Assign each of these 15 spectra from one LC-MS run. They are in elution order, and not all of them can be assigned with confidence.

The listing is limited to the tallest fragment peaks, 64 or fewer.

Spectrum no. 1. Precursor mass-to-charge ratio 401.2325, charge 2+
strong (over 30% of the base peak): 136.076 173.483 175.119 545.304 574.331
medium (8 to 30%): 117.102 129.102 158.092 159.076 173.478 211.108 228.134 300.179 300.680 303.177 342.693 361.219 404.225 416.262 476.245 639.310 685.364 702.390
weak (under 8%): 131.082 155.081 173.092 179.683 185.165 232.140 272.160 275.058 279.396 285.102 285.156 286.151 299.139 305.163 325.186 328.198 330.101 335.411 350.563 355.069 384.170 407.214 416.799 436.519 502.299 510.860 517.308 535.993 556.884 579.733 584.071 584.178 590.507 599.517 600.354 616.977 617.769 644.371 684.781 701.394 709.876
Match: VQGLTAGR, 0.99
Interpreted peaks:
y1-NH3 158.092
y1 175.119
b2-NH3 211.108
b2 228.134
y2 232.140
internal-GLT 272.160
b3 285.156
y3-NH3 286.151
y3 303.177
y7-H2O²⁺ 342.693
y4 404.225
y5 517.308
y6 574.331
y7-NH3 685.364
y7 702.390

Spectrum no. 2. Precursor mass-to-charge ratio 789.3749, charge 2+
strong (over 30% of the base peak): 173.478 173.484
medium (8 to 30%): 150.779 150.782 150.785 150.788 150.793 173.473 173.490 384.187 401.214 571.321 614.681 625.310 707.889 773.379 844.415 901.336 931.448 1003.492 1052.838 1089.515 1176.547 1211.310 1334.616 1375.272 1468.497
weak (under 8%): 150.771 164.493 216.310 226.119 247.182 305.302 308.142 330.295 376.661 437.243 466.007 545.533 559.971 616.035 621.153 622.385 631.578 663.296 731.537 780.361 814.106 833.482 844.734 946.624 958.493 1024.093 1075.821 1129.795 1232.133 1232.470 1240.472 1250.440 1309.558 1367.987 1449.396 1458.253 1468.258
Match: ATASASSASASDVAPER, 0.99
Interpreted peaks:
b3-H2O 226.119
b5-H2O 384.187
y3 401.214
y5 571.321
y7 773.379
precursor-H2O²⁺ 780.361
y8 844.415
y9 931.448
y11 1089.515
y12 1176.547
y14 1334.616

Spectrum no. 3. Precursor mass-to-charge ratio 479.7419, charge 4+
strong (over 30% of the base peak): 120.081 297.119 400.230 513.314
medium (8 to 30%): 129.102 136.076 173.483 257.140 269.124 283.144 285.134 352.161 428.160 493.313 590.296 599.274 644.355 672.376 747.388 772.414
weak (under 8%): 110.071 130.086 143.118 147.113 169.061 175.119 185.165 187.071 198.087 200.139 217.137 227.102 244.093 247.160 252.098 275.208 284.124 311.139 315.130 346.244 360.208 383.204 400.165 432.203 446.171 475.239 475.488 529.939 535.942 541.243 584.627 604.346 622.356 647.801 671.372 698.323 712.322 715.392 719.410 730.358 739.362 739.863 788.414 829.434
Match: no peptide assigned

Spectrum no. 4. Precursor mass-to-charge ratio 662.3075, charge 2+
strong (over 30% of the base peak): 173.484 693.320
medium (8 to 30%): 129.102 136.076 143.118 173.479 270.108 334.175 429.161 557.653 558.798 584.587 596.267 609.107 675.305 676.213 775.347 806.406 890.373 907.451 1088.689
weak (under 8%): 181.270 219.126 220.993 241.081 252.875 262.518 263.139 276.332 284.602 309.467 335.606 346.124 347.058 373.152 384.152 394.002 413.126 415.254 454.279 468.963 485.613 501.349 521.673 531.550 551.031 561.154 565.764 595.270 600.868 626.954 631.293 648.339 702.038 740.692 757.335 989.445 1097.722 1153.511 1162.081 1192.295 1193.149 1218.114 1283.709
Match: ASEETLPN[+0.9840]GNYK, 0.70
Interpreted peaks:
y1-H2O 129.102
Imm-Y 136.076
b3-H2O 270.108
internal-SEE 346.124
internal-PN[+0.9840]GN 384.152
y5 596.267
b6 631.293
y6 693.320
y7 806.406
y8 907.451

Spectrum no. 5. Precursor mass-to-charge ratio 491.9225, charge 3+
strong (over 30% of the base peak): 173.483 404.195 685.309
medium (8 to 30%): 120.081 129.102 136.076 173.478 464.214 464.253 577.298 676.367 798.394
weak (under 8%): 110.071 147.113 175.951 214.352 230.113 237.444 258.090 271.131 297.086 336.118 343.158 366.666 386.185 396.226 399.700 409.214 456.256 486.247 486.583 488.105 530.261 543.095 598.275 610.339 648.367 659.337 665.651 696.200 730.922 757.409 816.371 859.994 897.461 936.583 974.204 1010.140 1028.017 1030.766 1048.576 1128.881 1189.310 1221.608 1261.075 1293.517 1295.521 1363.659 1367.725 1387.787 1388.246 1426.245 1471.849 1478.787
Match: KN[+0.9840]GYLVISGHPC[+57.0215]K, 0.98
Interpreted peaks:
Imm-H 110.071
y1-H2O 129.102
Imm-Y 136.076
y1 147.113
internal-PC[+57.0215] 258.090
y4²⁺ 271.131
internal-N[+0.9840]GY 336.118
y6²⁺ 343.158
y3-H2O 386.185
y7²⁺ 399.700
y3 404.195
b4 464.214
precursor-NH3³⁺ 486.247
precursor-NH3³⁺+i 486.583
b5 577.298
y5 598.275
a6 648.367
b6-NH3 659.337
b6 676.367
y6 685.309
y7 798.394
y8 897.461

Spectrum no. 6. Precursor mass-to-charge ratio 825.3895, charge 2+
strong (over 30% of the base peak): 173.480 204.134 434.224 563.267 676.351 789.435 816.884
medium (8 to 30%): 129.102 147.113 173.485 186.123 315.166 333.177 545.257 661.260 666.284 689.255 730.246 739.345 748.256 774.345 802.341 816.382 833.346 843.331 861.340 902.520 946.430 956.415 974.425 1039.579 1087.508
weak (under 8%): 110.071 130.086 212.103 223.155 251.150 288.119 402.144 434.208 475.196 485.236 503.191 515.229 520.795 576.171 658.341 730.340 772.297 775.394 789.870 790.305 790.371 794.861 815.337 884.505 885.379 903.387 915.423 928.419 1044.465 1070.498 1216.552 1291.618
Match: ATGETC[+47.9847]HIIIETEGK, 0.90
Interpreted peaks:
Imm-H 110.071
y1-H2O 129.102
y1-NH3 130.086
y1 147.113
y2-H2O 186.123
y2 204.134
b3-H2O 212.103
internal-HI-CO 223.155
internal-HI 251.150
internal-TGE 288.119
y3-H2O 315.166
y3 333.177
internal-C[+47.9847]HI 402.144
y4 434.224
internal-TC[+47.9847]HI 503.191
internal-C[+47.9847]HII 515.229
y5-H2O 545.257
y5 563.267
y6-H2O 658.341
y6 676.351
b7-H2O 730.246
y13-H2O²⁺ 730.340
y13²⁺ 739.345
b7 748.256
y7 789.435
y14²⁺ 789.870
y14²⁺+i 790.371
precursor-H2O²⁺ 816.382
precursor-H2O²⁺+i 816.884
a8 833.346
b8-H2O 843.331
b8 861.340
y8-H2O 884.505
y8 902.520
a9 946.430
b9-H2O 956.415
b9 974.425
y9 1039.579
b10 1087.508
b11 1216.552
y11 1291.618

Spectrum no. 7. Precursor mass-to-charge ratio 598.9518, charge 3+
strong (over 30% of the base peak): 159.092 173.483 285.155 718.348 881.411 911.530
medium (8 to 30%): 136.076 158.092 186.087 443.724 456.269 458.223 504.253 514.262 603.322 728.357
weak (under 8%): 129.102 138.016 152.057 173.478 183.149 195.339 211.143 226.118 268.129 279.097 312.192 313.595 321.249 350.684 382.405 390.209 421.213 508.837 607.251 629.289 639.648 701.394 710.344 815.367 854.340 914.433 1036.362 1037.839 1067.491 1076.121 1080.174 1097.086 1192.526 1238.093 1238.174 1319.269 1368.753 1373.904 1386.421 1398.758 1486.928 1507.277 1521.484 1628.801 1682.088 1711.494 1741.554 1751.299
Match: VDKN[+0.9840]GNVWYDVNNTR, 0.65 / VDKNGN[+0.9840]VWYDVNNTR, 0.30
These differ only in where the modification sits.
Interpreted peaks (first sequence):
Imm-Y 136.076
y1-NH3 158.092
Imm-W 159.092
y3 390.209
b4 458.223
y4 504.253
y5 603.322
b6 629.289
b7-H2O 710.344
y6 718.348
b7 728.357
y7 881.411
b8 914.433
y8 1067.491
b10 1192.526

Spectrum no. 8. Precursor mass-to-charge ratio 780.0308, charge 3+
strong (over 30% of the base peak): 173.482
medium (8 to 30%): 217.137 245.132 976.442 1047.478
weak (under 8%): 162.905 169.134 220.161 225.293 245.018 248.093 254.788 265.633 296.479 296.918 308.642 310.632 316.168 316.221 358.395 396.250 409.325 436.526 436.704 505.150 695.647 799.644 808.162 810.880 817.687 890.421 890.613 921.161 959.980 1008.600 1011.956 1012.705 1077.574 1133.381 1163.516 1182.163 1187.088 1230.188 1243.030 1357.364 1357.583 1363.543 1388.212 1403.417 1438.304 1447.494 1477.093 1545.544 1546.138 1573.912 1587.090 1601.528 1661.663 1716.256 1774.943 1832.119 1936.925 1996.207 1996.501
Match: IMAAGN[+0.9840]GQYGVLGDGVDHSYNAK, 0.55
Interpreted peaks:
a2 217.137
b2 245.132
b3 316.168
y17²⁺ 890.421
y19²⁺ 976.442
y20²⁺ 1011.956
y21²⁺ 1047.478

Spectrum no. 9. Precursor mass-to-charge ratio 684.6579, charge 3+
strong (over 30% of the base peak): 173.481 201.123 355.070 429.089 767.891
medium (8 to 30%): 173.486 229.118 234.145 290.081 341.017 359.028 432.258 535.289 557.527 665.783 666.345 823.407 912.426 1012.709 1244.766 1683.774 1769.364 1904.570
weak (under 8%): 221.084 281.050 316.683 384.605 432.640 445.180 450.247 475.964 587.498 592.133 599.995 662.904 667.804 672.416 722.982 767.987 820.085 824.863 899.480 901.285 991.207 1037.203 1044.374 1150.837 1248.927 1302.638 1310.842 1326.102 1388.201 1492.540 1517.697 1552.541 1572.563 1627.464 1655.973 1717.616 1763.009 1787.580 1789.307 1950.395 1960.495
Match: MDGTLTEAHIDFADMRAR selected as M+2, 0.55
Interpreted peaks:
y14²⁺ 823.407
b15²⁺ 824.863
y11 1302.638

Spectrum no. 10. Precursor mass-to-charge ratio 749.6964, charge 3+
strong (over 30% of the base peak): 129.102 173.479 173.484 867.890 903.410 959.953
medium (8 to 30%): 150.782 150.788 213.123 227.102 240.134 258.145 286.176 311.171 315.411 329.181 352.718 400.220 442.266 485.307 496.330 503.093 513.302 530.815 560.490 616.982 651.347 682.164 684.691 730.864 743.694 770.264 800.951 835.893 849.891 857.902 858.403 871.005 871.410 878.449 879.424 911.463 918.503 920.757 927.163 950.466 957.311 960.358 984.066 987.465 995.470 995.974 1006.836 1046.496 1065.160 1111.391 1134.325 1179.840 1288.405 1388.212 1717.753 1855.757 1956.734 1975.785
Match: GVTALAPEAQNFDLM[+15.9949]YNQVK with a sodium ion in place of a proton (+21.982 Da) (unlocalised), 0.40
Interpreted peaks:
a2 129.102
b3-H2O 240.134
b3 258.145
internal-TAL 286.176
b4-H2O 311.171
b4 329.181
b5 442.266
a6 485.307
b6 513.302
y5 651.347
precursor-H2O³⁺ 743.694
y14-CH4SO²⁺ 835.893
y14²⁺ 867.890
y15-CH4SO²⁺ 871.410
y15²⁺ 903.410
y7 911.463
y16²⁺ 959.953
y17²⁺ 995.470
y17²⁺+i 995.974
y14-NH3 1717.753

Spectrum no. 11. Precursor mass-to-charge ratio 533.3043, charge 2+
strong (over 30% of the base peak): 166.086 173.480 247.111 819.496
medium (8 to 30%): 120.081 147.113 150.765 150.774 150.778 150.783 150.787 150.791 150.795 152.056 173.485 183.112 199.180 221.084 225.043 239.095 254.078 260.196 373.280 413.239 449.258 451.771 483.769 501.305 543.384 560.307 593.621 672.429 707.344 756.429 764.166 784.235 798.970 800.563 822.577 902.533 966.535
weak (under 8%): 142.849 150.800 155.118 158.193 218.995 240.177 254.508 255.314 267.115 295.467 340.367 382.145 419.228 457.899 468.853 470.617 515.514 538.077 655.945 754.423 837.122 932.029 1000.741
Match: VM[+15.9949]FEGILLK, 0.99
Interpreted peaks:
Imm-F 120.081
y1 147.113
b2-CH4SO 183.112
b2 247.111
y2 260.196
y3 373.280
internal-EGIL 413.239
y8-CH4SO²⁺ 451.771
y8²⁺ 483.769
precursor-CH4SO²⁺ 501.305
y5 543.384
y6 672.429
y7 819.496
y8-CH4SO 902.533
y8 966.535

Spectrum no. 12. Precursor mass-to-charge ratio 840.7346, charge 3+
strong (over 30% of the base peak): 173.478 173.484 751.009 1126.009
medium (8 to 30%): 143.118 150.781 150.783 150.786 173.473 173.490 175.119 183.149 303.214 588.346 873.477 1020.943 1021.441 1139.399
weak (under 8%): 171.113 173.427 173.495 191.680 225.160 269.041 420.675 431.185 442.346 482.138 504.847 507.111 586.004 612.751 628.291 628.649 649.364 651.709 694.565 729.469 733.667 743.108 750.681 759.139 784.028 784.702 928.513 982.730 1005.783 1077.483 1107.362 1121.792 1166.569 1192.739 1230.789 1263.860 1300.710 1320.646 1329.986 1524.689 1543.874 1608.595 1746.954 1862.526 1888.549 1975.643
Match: GLVPLSNTN[+0.9840]GESWC[+57.0215]MGLDGLDKR, 0.70 / GLVPLSN[+0.9840]TNGESWC[+57.0215]MGLDGLDKR, 0.15
These differ only in where the modification sits.
Interpreted peaks (first sequence):
a2 143.118
b2 171.113
y1 175.119
y2 303.214
y5 588.346
y20³⁺ 751.009
y21³⁺ 784.028
y8 873.477
y18²⁺ 1020.943
y18²⁺+i 1021.441
y19²⁺ 1077.483
y20²⁺ 1126.009

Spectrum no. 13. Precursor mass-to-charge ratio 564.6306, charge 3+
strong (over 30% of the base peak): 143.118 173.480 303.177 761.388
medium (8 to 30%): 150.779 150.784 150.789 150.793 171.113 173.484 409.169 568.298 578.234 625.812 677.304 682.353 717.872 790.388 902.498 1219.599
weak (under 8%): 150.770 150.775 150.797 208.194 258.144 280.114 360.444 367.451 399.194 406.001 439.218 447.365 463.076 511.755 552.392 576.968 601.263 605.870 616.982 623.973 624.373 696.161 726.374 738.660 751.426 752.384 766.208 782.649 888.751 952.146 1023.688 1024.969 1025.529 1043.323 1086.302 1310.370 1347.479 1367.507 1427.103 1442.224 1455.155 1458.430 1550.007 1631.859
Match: not identified

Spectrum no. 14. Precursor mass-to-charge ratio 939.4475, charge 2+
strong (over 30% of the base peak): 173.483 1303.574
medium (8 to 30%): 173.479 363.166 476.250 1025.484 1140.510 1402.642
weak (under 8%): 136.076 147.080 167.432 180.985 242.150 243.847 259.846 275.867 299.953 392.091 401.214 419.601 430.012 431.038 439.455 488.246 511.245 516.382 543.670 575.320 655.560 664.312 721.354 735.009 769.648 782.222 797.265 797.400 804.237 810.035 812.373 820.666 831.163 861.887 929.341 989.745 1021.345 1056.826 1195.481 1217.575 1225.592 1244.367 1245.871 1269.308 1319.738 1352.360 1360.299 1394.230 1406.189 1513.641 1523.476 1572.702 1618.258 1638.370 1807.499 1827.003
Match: YAQLVYN[+0.9840]GFWFSPER, 0.99
Interpreted peaks:
Imm-Y 136.076
b3 363.166
y3 401.214
b4 476.250
y4 488.246
b5 575.320
b6-NH3 721.354
y8 1025.484
y9 1140.510
y10 1303.574
y11 1402.642

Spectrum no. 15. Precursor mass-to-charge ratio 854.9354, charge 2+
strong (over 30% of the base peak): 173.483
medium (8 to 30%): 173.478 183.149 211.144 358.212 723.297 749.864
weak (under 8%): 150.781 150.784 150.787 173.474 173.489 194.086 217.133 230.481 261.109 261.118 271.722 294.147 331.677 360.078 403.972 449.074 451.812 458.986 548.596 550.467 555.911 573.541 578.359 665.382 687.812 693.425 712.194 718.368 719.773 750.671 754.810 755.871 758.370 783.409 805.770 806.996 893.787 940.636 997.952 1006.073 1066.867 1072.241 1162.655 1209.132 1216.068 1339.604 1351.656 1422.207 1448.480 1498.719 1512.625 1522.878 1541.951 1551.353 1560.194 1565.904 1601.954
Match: PIFPFTAIVGQDEM[+15.9949]K, 0.50
Interpreted peaks:
a2 183.149
b2 211.144
y2 294.147
b3 358.212
y6 723.297
y13²⁺ 749.864
y7-CH4SO 758.370
y12 1351.656
y13 1498.719

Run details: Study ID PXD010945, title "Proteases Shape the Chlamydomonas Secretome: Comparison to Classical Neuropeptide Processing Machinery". This one is from Chlamydomonas reinhardtii. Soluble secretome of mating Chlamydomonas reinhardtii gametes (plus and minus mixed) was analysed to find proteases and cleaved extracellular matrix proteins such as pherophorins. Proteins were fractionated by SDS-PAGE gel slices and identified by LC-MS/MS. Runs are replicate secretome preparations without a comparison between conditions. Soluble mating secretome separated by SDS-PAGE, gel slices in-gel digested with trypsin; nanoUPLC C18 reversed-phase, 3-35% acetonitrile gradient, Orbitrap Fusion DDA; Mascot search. Experimental condition: material: soluble secretome of mating gametes; extract: SDS-PAGE gel slice, tryptic digest. The proteins underwent trypsin digestion. Which instrument and fragmentation? Orbitrap Fusion and HCD.